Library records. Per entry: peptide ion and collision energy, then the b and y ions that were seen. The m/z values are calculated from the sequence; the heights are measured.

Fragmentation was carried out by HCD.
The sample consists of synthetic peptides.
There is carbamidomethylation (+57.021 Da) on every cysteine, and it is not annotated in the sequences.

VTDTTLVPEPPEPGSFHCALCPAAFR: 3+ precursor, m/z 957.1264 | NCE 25
1) 175.119 (25) <y1>
2) 201.123 (17) <b2>
3) 417.198 (27) <b4>
4) 518.246 (28) <b5>
5) 561.314 (16) <y5>
6) 631.330 (240) <b6>
7) 721.345 (14) <y6>
8) 730.398 (204) <b7>
9) 747.342 (7) <y13++>
10) 795.869 (34) <y14++>
11) 905.466 (8) <y8>
12) 908.917 (22) <y16++>
13) 957.443 (848) <y17++>
14) 1021.964 (16) <y18++>
15) 1065.497 (15) <y9>
16) 1070.491 (999) <y19++>
17) 1120.025 (123) <y20++>
18) 1176.567 (26) <y21++>
19) 1349.624 (10) <y11>
20) 1590.730 (44) <y14>
21) 1816.826 (7) <y16>

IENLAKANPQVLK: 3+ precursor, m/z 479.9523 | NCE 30
1) 147.113 (437) <y1>
2) 243.134 (559) <b2>
3) 244.166 (18) <y4++>
4) 260.197 (386) <y2>
5) 292.692 (127) <y5++>
6) 357.177 (213) <b3>
7) 359.265 (124) <y3>
8) 449.279 (158) <y8++>
9) 484.798 (317) <y9++>
10) 541.340 (199) <y10++>
11) 584.377 (368) <y5>
12) 598.362 (999) <y11++>
13) 662.883 (723) <y12++>
14) 698.420 (165) <y6>
15) 769.457 (468) <y7>
16) 897.552 (249) <y8>
17) 968.589 (239) <y9>

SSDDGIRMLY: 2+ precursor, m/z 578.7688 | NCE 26
1) 175.071 (501) <b2>
2) 182.081 (775) <y1>
3) 290.098 (163) <b3>
4) 295.165 (164) <y2>
5) 366.170 (51) <b7++>
6) 405.125 (72) <b4>
7) 431.690 (138) <b8++>
8) 434.223 (25) <y7++>
9) 462.147 (52) <b5>
10) 488.232 (161) <b9++>
11) 491.737 (141) <y8++>
12) 535.253 (87) <y9++>
13) 575.231 (56) <b6>
14) 582.307 (406) <y4>
15) 695.391 (186) <y5>
16) 731.332 (194) <b7>
17) 752.412 (354) <y6>
18) 862.372 (415) <b8>
19) 867.439 (740) <y7>
20) 975.456 (632) <b9>
21) 982.466 (999) <y8>
22) 1069.498 (69) <y9>

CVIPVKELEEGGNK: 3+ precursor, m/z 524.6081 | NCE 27
1) 147.113 (21) <y1>
2) 260.106 (407) <b2>
3) 261.156 (10) <y2>
4) 317.146 (3) <y6++>
5) 318.177 (7) <y3>
6) 373.190 (115) <b3>
7) 373.688 (5) <y7++>
8) 375.199 (52) <y4>
9) 413.728 (16) <b7++>
10) 470.243 (11) <b4>
11) 502.256 (84) <y9++>
12) 504.241 (64) <y5>
13) 534.792 (4) <b9++>
14) 551.791 (42) <y10++>
15) 569.312 (14) <b5>
16) 599.313 (5) <b10++>
17) 600.317 (999) <y11++>
18) 633.284 (78) <y6>
19) 656.334 (6) <b12++>
20) 656.859 (728) <y12++>
21) 697.407 (9) <b6>
22) 706.393 (27) <y13++>
23) 713.356 (3) <b13++>
24) 746.368 (71) <y7>
25) 826.449 (21) <b7>
26) 875.411 (90) <y8>
27) 939.533 (9) <b8>
28) 1003.505 (79) <y9>
29) 1102.574 (21) <y10>
30) 1199.627 (12) <y11>

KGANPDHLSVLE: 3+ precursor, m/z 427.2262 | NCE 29
1) 148.060 (999) <y1>
2) 261.145 (118) <y2>
3) 360.675 (274) <b7++>
4) 417.217 (317) <b8++>
5) 447.245 (13) <y4>
6) 460.733 (997) <b9++>
7) 510.267 (182) <b10++>
8) 566.809 (61) <b11++>
9) 583.283 (57) <b6>
10) 720.342 (180) <b7>
11) 833.426 (22) <b8>
12) 920.458 (30) <b9>
13) 1019.527 (38) <b10>

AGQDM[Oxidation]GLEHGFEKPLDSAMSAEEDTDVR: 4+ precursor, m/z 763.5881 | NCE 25
1) 129.066 (113) <b2>
2) 175.119 (140) <y1>
3) 257.124 (71) <b3>
4) 274.187 (499) <y2>
5) 372.151 (88) <b4>
6) 389.214 (135) <y3>
7) 432.191 (132) <y7++>
8) 467.709 (133) <y8++>
9) 490.262 (243) <y4>
10) 511.225 (167) <y9++>
11) 519.187 (41) <b5>
12) 576.745 (107) <y10++>
13) 605.289 (616) <y5>
14) 610.277 (37) <b17+++>
15) 633.956 (298) <b18+++>
16) 644.767 (40) <b12++>
17) 677.636 (236) <b19+++>
18) 706.647 (266) <b20+++>
19) 734.332 (999) <y6>
20) 773.340 (65) <b22+++>
21) 863.374 (910) <y7>
22) 914.912 (87) <b17++>
23) 932.409 (236) <y25+++>
24) 934.411 (426) <y8>
25) 950.431 (555) <b18++>
26) 1015.951 (313) <b19++>
27) 1021.443 (530) <y9>
28) 1059.467 (171) <b20++>
29) 1094.985 (180) <b21++>
30) 1152.484 (100) <y10>
31) 1159.484 (130) <b11>
32) 1159.507 (130) <b22++>

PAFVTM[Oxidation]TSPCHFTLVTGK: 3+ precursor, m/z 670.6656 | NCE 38
1) 147.113 (203) <y1>
2) 169.097 (999) <b2>
3) 204.134 (400) <y2>
4) 305.182 (576) <y3>
5) 316.166 (526) <b3>
6) 404.250 (147) <y4>
7) 415.234 (73) <b4>
8) 451.758 (29) <y8++>
9) 516.282 (38) <b5>
10) 517.334 (60) <y5>
11) 531.774 (25) <y9++>
12) 580.300 (104) <y10++>
13) 618.382 (109) <y6>
14) 623.273 (9) <b11++>
15) 623.816 (37) <y11++>
16) 663.317 (21) <b6>
17) 674.340 (29) <y12++>
18) 696.807 (8) <b12++>
19) 747.331 (10) <b13++>
20) 747.858 (22) <y13++>
21) 765.451 (102) <y7>
22) 798.381 (33) <y14++>
23) 902.509 (68) <y8>
24) 1062.540 (23) <y9>
25) 1159.593 (138) <y10>
26) 1246.625 (47) <y11>
27) 1347.673 (49) <y12>
28) 1595.756 (8) <y14>

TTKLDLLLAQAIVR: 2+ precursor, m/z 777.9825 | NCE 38
1) 175.119 (331) <y1>
2) 203.103 (137) <b2>
3) 274.187 (84) <y2>
4) 331.198 (81) <b3>
5) 387.271 (57) <y3>
6) 444.282 (298) <b4>
7) 458.309 (123) <y4>
8) 559.309 (181) <b5>
9) 586.367 (196) <y5>
10) 657.404 (606) <y6>
11) 672.393 (76) <b6>
12) 676.935 (59) <y12++>
13) 770.488 (812) <y7>
14) 785.477 (35) <b7>
15) 883.572 (735) <y8>
16) 898.561 (13) <b8>
17) 996.656 (608) <y9>
18) 1111.683 (999) <y10>
19) 1224.767 (689) <y11>
20) 1352.862 (101) <y12>

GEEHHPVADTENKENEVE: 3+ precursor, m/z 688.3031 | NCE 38
1) 148.060 (782) <y1>
2) 187.071 (230) <b2>
3) 247.129 (252) <y2>
4) 295.620 (38) <b5++>
5) 316.114 (31) <b3>
6) 344.146 (116) <b6++>
7) 393.680 (198) <b7++>
8) 429.199 (99) <b8++>
9) 453.173 (434) <b4>
10) 486.712 (224) <b9++>
11) 537.236 (81) <b10++>
12) 590.232 (999) <b5>
13) 601.757 (61) <b11++>
14) 658.779 (49) <b12++>
15) 687.284 (93) <b6>
16) 786.353 (170) <b7>
17) 787.348 (90) <b14++>
18) 844.369 (75) <b15++>
19) 857.390 (81) <b8>
20) 972.417 (135) <b9>
21) 990.437 (30) <y8>
22) 1073.465 (40) <b10>
23) 1202.507 (53) <b11>
24) 1316.550 (59) <b12>

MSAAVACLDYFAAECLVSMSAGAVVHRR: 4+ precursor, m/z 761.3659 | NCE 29
1) 175.119 (193) <y1>
2) 290.117 (109) <b3>
3) 361.154 (137) <b4>
4) 531.260 (197) <b6>
5) 542.296 (203) <y10++>
6) 585.812 (456) <y11++>
7) 635.346 (693) <y12++>
8) 691.888 (339) <y13++>
9) 771.903 (790) <y14++>
10) 836.424 (601) <y15++>
11) 871.943 (999) <y16++>
12) 907.462 (938) <y17++>
13) 919.401 (275) <b9>
14) 980.996 (537) <y18++>
15) 1062.527 (151) <y19++>
16) 1120.041 (136) <y20++>